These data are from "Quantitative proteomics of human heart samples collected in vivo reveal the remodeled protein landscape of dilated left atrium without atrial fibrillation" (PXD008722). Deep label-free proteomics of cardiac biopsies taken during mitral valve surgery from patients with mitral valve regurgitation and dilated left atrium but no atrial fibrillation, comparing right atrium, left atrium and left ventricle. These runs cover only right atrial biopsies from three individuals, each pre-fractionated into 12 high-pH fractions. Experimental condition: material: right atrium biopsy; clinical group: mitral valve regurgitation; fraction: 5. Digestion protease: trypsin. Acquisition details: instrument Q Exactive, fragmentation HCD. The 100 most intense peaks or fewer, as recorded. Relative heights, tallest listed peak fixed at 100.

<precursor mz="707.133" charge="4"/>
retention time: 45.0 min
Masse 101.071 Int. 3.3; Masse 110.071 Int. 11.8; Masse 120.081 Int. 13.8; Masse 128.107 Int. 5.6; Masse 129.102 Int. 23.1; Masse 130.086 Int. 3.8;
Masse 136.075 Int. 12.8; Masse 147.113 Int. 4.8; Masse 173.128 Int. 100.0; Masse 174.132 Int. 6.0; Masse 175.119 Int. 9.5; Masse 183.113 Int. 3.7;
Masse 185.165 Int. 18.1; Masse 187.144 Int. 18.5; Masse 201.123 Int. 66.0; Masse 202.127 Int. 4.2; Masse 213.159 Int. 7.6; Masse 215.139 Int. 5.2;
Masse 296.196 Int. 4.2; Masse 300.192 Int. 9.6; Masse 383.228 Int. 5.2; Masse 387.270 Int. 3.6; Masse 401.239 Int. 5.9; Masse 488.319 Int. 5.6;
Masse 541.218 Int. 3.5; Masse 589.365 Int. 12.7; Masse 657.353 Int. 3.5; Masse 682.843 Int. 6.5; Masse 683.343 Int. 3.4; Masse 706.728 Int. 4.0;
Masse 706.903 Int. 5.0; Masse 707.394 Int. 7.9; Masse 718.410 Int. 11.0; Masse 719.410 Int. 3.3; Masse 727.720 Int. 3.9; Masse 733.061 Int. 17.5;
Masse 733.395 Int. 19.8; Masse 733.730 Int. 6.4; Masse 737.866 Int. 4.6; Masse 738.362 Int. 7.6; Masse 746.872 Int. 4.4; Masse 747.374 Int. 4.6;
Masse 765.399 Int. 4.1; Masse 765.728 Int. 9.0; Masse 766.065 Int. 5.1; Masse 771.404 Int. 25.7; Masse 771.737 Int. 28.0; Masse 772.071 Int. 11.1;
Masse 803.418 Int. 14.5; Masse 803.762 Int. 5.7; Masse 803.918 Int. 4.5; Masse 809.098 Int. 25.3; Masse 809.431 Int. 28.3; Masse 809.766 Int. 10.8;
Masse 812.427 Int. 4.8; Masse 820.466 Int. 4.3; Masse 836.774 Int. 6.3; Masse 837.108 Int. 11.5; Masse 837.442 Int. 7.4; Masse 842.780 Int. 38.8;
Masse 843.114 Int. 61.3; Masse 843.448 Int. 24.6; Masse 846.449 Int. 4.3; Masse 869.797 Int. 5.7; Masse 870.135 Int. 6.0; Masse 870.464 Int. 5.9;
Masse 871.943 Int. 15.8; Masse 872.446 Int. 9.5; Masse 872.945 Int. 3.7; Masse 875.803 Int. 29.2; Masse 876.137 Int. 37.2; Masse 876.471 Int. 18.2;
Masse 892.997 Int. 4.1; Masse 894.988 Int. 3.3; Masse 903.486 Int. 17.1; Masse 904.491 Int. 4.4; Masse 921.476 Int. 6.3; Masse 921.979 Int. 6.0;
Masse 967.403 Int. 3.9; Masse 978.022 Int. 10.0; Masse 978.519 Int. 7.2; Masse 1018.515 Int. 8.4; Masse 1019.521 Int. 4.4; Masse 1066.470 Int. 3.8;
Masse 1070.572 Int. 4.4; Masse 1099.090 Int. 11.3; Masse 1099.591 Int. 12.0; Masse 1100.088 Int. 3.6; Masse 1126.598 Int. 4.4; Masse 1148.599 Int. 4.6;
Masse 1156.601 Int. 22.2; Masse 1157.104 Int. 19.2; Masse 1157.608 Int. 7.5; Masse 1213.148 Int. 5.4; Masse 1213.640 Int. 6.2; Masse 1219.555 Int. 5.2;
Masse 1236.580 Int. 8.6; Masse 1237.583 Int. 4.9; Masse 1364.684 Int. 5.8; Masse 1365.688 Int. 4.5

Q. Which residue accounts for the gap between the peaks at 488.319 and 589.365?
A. The separation is 101.046, consistent with threonine (T) at residue mass 101.048.

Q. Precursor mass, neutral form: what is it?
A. The calculation (m/z − 1.00728) × 4 returns 2824.503 Da.

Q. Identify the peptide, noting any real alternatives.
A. SIVTLDGGKLVHLQKW(diox)DGQETTLVR
Conf.: 0.90

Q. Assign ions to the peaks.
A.
175.119,y1
387.270,y3
488.319,y4
589.365,y5
718.410,y6
903.486,y8
1018.515,y9
1236.580,y10
1364.684,y11
682.843,y11 2+
746.872,y12 2+
803.418,y13 2+
871.943,y14 2+
921.476,y15 2+
978.022,y16 2+
1070.572,y18 2+
1099.090,y19 2+
733.061,y19 3+
1156.601,y20 2+
771.404,y20 3+
1213.148,y21 2+
809.098,y21 3+
842.780,y22 3+
875.803,y23 3+
201.123,b2
300.192,b3
401.239,b4
1219.555,y10-NH3
737.866,y12-H2O 2+
738.362,y12-NH3 2+
183.113,b2-H2O
383.228,b4-H2O
173.128,a2
185.165,internal IV-CO
187.144,internal TL-CO
213.159,internal IV
215.139,internal TL
101.071,imm(Q)
110.071,imm(H)
174.132,a2 iso1
202.127,b2 iso1
683.343,y11 2+ iso1
719.410,y6 iso1
733.395,y19 3+ iso1
733.730,y19 3+ iso2
747.374,y12 2+ iso1
771.737,y20 3+ iso1
772.071,y20 3+ iso2
803.918,y13 2+ iso1
809.431,y21 3+ iso1
809.766,y21 3+ iso2
843.114,y22 3+ iso1
843.448,y22 3+ iso2
872.446,y14 2+ iso1
872.945,y14 2+ iso2
876.137,y23 3+ iso1
876.471,y23 3+ iso2
904.491,y8 iso1
921.979,y15 2+ iso1
978.519,y16 2+ iso1
1019.521,y9 iso1
1099.591,y19 2+ iso1
1100.088,y19 2+ iso2
1157.104,y20 2+ iso1
1157.608,y20 2+ iso2
1213.640,y21 2+ iso1
1237.583,y10 iso1
1365.688,y11 iso1

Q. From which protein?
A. Fatty acid-binding protein, heart (FABP3, P05413), residues 83 to 107.

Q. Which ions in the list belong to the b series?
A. b2, b3 and b4.

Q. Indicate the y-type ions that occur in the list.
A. y1, y3, y4, y5, y6, y8, y9, y10, y11, y12, y13, y14, y15, y16, y18, y19, y20, y21, y22 and y23.